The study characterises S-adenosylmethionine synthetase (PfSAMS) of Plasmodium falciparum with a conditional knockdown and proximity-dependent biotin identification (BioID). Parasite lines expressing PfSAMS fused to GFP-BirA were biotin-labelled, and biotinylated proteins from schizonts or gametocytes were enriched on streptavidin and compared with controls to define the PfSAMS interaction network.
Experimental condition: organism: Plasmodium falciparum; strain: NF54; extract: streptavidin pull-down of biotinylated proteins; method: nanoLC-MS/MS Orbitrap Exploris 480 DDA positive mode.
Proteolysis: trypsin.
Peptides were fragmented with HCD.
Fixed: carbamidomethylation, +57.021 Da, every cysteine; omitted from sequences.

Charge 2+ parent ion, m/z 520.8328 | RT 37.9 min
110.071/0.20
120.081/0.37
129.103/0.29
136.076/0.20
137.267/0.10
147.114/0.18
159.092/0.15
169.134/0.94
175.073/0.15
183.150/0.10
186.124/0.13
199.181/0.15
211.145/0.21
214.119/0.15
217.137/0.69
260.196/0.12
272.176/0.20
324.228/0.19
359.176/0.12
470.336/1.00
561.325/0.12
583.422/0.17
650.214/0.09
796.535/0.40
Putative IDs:
#1 LMNVIPLIK, probability 0.99
Mods: none; Elemental formula: C49H89N11O11S; Calculated mass: 1039.6464 Da; Mass error: +4.5 ppm; Bond coverage: 6 of 8; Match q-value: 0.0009
Assigned peaks:
y1-H2O: 129.10
y1: 147.11
int(IP-CO): 183.15
int(NV-CO): 186.12
int(IP): 211.15
int(NV): 214.12
a2: 217.14
y2: 260.20
int(IPL): 324.23
b3: 359.18
y4: 470.34
y5: 583.42
y7: 796.54